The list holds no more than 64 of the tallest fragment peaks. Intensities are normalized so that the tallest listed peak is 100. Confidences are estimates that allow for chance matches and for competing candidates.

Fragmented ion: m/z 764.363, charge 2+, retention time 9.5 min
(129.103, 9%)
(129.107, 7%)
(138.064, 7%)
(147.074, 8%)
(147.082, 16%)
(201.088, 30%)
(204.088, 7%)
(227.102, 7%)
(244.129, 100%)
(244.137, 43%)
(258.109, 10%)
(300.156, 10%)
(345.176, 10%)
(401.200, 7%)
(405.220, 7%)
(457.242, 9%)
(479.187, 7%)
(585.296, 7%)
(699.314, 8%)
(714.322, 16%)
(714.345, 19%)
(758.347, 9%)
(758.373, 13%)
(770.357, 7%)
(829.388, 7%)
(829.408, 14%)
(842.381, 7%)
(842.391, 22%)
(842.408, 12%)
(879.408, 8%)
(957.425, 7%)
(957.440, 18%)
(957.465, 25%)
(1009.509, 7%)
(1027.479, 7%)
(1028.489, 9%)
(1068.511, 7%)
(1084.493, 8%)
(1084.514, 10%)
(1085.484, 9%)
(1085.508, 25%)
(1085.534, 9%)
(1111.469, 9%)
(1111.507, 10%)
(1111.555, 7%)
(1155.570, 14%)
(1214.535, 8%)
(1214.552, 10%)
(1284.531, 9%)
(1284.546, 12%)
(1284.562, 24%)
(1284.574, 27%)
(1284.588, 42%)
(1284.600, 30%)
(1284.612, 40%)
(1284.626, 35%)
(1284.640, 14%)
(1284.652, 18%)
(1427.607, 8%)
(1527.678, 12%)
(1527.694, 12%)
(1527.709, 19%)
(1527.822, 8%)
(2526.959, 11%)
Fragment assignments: 147.07 y1, 201.09 b2, 227.10 y2-17, 244.13 y2, 258.11 internal EGA, 300.16 internal IEG, 457.24 internal AKEQ, 699.31 b8, 758.37 y6, 770.36 b9, 829.41 y7, 957.47 y9, 1009.51 b11-18, 1027.48 b11, 1028.49 y10, 1068.51 y11-17, 1085.53 y11, 1155.57 b12, 1214.55 y12, 1284.61 b13, 1527.71 precursor
Best hit: AEIEGAGAAKEQEPQ
Certainty: very high, 99%
Also possible: none in contention
PTMs: none | Molecular formula: C63H102N18O26 | Matched intensity: 38% | Cleavages seen: 11 of 14 | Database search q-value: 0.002 | Precursor neutral mass: 1526.711 Da

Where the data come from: Sampled organism(s): Homo sapiens. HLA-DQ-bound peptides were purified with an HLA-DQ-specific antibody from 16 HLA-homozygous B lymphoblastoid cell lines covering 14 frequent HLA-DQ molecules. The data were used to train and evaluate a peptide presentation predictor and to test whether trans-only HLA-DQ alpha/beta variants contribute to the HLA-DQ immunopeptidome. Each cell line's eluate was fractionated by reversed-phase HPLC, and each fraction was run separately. The workflow contained no protease digestion step. Instrument for these spectra: TripleTOF 5600.